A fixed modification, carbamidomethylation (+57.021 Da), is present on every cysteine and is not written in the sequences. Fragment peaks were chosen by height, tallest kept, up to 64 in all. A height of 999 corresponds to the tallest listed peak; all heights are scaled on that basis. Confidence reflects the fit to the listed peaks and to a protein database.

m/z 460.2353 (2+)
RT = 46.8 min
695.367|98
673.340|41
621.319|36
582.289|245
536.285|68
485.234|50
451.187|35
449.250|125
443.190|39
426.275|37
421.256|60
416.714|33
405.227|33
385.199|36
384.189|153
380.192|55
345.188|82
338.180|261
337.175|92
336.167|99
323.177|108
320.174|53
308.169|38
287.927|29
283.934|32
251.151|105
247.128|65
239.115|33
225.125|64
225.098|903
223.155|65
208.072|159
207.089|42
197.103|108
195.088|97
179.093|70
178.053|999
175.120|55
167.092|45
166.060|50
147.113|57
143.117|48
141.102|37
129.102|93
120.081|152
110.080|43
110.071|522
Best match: SHLPTHLD (99%)
Modified residues: none
Mass error: +0.1 ppm
Backbone bonds with an ion: 6 of 7
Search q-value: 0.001
Protein: Nuclear receptor corepressor 1 (Ncor1, Q60974)
Protein positions: 1569-1576
Taxon: Mus musculus
Observed mass: 918.456 Da
Labelled peaks: 247.128 = y2; 384.189 = y3; 485.234 = y4; 582.289 = y5; 695.367 = y6; 416.714 = y7++; 225.098 = b2; 338.180 = b3; 536.285 = b5; 673.340 = b6; 337.175 = b6++; 207.089 = b2-H2O; 320.174 = b3-H2O; 197.103 = a2; 223.155 = int HL-CO; 239.115 = int TH; 251.151 = int HL; 336.167 = int PTH; 449.250 = int HLPT; 110.071 = imm. H

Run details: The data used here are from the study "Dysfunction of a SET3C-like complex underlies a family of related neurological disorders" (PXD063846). The sample analysed here came from Mus musculus. Conditions of this sample: strain: Flp-In T-REx 293; material: cells; genotype: TBLR1 knockout; treatment: bait: wild-type TBLR1-mCherry. The proteins underwent trypsin digestion. The peptide ions were fragmented by HCD.